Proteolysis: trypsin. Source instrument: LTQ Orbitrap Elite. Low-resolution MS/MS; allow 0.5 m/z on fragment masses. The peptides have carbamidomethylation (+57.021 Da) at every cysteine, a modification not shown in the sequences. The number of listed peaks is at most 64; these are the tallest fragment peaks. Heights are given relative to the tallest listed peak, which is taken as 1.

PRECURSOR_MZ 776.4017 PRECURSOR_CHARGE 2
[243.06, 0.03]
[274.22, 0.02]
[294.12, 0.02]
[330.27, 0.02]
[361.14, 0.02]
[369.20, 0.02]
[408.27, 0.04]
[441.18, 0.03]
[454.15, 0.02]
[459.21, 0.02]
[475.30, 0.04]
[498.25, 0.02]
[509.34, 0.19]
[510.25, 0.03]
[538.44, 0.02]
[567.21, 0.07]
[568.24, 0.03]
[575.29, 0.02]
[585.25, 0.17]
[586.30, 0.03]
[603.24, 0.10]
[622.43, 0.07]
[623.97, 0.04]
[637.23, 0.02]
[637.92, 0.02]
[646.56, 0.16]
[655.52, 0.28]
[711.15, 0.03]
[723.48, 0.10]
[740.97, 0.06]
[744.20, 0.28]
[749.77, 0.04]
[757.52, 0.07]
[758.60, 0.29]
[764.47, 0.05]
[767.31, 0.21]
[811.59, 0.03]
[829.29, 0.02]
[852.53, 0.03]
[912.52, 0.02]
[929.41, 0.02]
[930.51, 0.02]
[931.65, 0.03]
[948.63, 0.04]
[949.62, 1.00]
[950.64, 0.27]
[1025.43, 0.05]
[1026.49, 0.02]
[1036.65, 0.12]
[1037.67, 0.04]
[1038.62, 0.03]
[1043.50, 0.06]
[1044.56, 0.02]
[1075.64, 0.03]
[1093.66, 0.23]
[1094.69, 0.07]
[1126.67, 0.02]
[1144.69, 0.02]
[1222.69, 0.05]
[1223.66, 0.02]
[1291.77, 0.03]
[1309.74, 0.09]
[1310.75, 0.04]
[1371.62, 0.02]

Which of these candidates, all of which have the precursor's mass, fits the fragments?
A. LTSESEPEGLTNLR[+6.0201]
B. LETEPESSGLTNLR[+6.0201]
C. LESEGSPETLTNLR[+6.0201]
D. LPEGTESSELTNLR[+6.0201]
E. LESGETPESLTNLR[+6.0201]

LESEGSPETLTNLR[+6.0201], choice C.

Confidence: confident, 99%
Ion assignments: 949.62 (y8); 655.52 (y12(2+)); 950.64 (y8 M+1); 1093.66 (y10); 767.31 (precursor-H2O(2+)); 509.34 (y4); 585.25 (b6-H2O); 646.56 (y12-H2O(2+)); 1036.65 (y9); 723.48 (y6); 603.24 (b6); 1309.74 (y12); 622.43 (y5); 1094.69 (y10 M+1); 1043.50 (b10); 1222.69 (y11); 1025.43 (b10-H2O); 1037.67 (y9 M+1); 408.27 (y3); 475.30 (y8(2+)); 1310.75 (y12 M+1); 852.53 (y7); 441.18 (b4-H2O); 931.65 (y8-H2O); 1075.64 (y10-H2O); 510.25 (y4 M+1); 1291.77 (y12-H2O); 243.06 (b2); 829.29 (b8); 1044.56 (b10 M+1); 459.21 (b4); 575.29 (a6); 1026.49 (b10-H2O M+1); 912.52 (b9-H2O); 330.27 (b3); 1371.62 (b13); 1144.69 (b11); 1223.66 (y11 M+1); 498.25 (b5-H2O)